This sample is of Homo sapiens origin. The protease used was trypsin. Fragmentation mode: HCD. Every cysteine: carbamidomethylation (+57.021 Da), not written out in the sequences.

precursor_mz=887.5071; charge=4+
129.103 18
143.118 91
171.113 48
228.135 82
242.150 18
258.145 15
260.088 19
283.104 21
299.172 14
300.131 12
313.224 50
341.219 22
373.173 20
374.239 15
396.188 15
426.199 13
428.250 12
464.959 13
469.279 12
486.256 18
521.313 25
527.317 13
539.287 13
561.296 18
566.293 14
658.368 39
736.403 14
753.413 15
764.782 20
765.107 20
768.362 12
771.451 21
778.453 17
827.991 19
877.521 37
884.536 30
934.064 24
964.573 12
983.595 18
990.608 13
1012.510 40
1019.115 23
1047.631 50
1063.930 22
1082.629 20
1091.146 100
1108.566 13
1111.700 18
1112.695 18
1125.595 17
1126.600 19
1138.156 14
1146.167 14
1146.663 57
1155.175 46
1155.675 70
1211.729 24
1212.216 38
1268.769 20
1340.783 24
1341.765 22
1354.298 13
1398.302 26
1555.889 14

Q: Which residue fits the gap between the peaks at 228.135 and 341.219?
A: The gap comes to 113.084. The residue that fits is leucine or isoleucine (L/I), residue mass 113.084.

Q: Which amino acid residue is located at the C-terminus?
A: Residue: lysine (K).

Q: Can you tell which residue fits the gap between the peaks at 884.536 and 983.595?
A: The distance between the peaks is 99.059, which fits the residue mass of valine (V), 99.068.

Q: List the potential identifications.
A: AVGIQGNLSGDLLQSGGLLVVSKGGDKVLLHFVQK, confident

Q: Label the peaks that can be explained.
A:
129.103 y1-18
143.118 a2
171.113 b2
228.135 b3
242.150 internal IQ
258.145 y2-17
260.088 internal SGD
299.172 internal GIQ
300.131 internal QGN
313.224 a4
341.219 b4
373.173 internal LSGD
374.239 y3
469.279 b5
521.313 y4
658.368 y5
736.403 b8-17
771.451 y6
778.453 y14^2
827.991 y15^2
877.521 y16^2
884.536 y7
934.064 y17^2
983.595 y8
990.608 y18^2
1012.510 b11
1019.115 y19^2
1047.631 y20^2
1082.629 y21-17^2
1091.146 y21^2
1108.566 b12-17
1111.700 y9
1112.695 y9 13C
1125.595 b12
1126.600 b12 13C
1146.167 y22-18^2
1146.663 y22-17^2
1155.175 y22^2
1155.675 y22^2 13C
1211.729 y23^2
1340.783 y12
1354.298 y26^2
1555.889 y14

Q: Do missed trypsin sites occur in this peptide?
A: 2; cleavage was missed after K23 and K27.

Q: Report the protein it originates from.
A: Prostamide/prostaglandin F synthase (PRXL2B, Q8TBF2), residues 131 to 165.

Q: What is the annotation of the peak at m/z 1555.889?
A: m/z 1555.889 corresponds to y14, i.e. the last 14 residues (SKGGDKVLLHFVQK), charge 1+.

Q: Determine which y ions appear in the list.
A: y3, y4, y5, y6, y7, y8, y9, y12, y14, y15, y16, y17, y18, y19, y20, y21, y22, y23 and y26.